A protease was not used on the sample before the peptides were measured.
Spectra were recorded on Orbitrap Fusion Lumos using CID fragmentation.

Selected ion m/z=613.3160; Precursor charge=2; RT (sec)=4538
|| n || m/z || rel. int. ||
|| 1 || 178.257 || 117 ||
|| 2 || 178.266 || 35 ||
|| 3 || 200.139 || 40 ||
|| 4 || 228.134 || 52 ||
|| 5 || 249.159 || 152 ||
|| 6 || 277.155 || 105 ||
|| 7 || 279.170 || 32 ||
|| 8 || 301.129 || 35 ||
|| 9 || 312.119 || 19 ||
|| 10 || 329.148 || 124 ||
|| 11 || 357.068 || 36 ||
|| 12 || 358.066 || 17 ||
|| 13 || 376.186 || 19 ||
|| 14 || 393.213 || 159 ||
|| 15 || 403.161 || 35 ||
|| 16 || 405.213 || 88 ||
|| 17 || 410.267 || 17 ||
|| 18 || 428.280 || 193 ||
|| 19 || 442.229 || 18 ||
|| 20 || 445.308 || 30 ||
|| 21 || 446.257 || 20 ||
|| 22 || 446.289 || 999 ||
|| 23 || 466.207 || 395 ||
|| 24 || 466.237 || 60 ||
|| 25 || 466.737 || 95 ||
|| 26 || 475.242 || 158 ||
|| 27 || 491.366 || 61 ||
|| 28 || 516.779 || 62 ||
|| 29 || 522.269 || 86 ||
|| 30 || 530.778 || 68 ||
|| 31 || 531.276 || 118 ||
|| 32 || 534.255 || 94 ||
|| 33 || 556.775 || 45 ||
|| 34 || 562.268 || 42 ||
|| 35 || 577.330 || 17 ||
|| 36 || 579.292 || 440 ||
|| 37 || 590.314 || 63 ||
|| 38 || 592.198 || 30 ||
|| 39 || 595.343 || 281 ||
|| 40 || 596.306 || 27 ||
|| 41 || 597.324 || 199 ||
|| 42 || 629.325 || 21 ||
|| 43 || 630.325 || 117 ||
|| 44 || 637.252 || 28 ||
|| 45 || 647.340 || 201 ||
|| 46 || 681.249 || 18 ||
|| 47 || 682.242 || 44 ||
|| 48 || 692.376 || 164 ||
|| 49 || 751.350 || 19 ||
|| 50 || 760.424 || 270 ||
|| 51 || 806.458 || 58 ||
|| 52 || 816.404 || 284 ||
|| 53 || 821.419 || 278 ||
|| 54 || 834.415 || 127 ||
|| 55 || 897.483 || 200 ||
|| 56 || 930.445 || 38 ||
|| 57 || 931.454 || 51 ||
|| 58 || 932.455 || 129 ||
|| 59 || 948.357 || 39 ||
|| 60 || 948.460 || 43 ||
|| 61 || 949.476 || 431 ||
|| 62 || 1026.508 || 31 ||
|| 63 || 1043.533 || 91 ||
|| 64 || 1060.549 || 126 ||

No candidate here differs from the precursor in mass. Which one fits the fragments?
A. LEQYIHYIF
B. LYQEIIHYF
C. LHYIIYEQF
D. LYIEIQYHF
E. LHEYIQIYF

Candidate B. Count of matched b and y ions: 9 for A, 16 for B, 3 for C, 8 for D and 6 for E.

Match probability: 99%
Interpreted peaks:
| m/z | ion |
|---|---|
| 329.148 | y2 |
| 466.207 | y3 |
| 579.292 | y4 |
| 692.376 | y5 |
| 821.419 | y6 |
| 949.476 | y7 |
| 475.242 | y7 2+ |
| 556.775 | y8 2+ |
| 277.155 | b2 |
| 405.213 | b3 |
| 534.255 | b4 |
| 647.340 | b5 |
| 760.424 | b6 |
| 897.483 | b7 |
| 1060.549 | b8 |
| 530.778 | b8 2+ |
| 932.455 | y7-NH3 |
| 466.237 | y7-H2O 2+ |
| 629.325 | b5-H2O |
| 249.159 | a2 |
| 301.129 | int(HY) |